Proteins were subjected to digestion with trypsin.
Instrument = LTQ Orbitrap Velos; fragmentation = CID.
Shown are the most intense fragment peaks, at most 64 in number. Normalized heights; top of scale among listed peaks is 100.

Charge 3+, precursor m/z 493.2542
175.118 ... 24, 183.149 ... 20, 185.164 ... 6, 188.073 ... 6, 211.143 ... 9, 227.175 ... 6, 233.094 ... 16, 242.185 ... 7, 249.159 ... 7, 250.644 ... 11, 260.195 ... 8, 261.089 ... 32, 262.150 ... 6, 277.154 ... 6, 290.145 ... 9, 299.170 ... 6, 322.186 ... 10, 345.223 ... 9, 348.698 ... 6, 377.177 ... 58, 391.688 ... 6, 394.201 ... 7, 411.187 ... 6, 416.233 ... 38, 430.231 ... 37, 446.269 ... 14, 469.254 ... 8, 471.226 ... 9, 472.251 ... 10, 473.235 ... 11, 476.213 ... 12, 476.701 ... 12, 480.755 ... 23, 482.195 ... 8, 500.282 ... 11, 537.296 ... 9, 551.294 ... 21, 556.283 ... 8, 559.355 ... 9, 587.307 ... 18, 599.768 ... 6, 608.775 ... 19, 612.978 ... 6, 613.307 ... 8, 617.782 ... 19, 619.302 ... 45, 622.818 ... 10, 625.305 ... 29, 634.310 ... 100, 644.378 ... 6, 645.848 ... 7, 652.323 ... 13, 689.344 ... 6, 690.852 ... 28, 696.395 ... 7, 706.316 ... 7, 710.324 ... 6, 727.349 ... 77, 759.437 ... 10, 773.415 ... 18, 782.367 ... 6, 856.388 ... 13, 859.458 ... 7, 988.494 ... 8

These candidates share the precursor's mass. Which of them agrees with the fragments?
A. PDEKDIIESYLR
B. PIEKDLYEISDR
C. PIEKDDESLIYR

(B)
Matching the b and y ions to the spectrum gives 3 for A, 16 for B and 5 for C.

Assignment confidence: 0.99
Interpreted peaks: {"175.118": "y1", "183.149": "a2", "211.143": "b2", "249.159": "LY-CO internal", "277.154": "LY internal", "290.145": "y2", "348.698": "b6(2+)", "377.177": "y3", "391.688": "y6(2+)", "430.231": "b7(2+)", "472.251": "y4-H2O", "473.235": "y4-NH3", "551.294": "b9(2+)", "619.302": "y5", "625.305": "y10-H2O(2+)", "634.310": "y10(2+)", "652.323": "b11(2+)", "690.852": "y11(2+)", "696.395": "b6", "782.367": "y6", "859.458": "b7", "988.494": "b8"}